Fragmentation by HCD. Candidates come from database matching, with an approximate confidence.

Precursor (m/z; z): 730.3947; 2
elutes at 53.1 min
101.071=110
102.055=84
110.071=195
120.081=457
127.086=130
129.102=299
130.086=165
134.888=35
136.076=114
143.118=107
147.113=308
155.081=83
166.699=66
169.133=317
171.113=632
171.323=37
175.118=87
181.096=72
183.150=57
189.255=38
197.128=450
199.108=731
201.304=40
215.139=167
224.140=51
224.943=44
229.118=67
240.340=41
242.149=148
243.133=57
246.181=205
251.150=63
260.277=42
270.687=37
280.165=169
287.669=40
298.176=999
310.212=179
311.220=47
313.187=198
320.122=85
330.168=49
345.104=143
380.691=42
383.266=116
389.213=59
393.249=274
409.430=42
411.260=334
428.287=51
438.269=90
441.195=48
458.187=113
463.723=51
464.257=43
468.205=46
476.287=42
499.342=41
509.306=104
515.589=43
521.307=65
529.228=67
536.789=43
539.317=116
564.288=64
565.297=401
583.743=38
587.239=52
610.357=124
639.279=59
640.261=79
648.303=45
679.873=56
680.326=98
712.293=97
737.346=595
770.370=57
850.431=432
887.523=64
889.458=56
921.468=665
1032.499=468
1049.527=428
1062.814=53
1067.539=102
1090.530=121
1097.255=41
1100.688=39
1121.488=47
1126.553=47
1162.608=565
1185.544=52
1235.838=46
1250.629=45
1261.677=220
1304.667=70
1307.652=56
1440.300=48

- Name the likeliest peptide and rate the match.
  TPVLQALGDGDFVK, probability 99%

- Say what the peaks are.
  298.176 -> b3, 199.108 -> b2, 921.468 -> y9, 171.113 -> a2, 737.346 -> y7, 1162.608 -> y11, 1032.499 -> y10-NH3, 120.081 -> immonium F, 197.128 -> int. PV, 850.431 -> y8, 1049.527 -> y10, 565.297 -> y5, 411.260 -> b4, 169.133 -> int. PV-CO, 147.113 -> y1, 129.102 -> y1-H2O, 393.249 -> y3, 1261.677 -> y12, 246.181 -> y2, 313.187 -> int. LQA, 310.212 -> int. PVL, 280.165 -> b3-H2O, 130.086 -> y1-NH3, 242.149 -> int. LQ, 345.104 -> int. GDGD, 610.357 -> b6, 539.317 -> b5, 383.266 -> a4, 101.071 -> immonium Q, 509.306 -> int. PVLQA, 1067.539 -> b11, 680.326 -> y6, 438.269 -> int. PVLQ, 320.122 -> int. GDF, 181.096 -> b2-H2O, 521.307 -> b5-H2O, 679.873 -> y13²⁺

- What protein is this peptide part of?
  Phosphoenolpyruvate carboxykinase [GTP], mitochondrial (PCK2, Q16822), residues 196 to 209.

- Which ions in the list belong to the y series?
  y1, y2, y3, y5, y6, y7, y8, y9, y10, y11, y12 and y13.

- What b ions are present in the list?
  b2, b3, b4, b5, b6 and b11.

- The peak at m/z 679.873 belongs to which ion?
  The peak at m/z 679.873 comes from y13²⁺, that is, the last 13 residues (PVLQALGDGDFVK), charge 2+.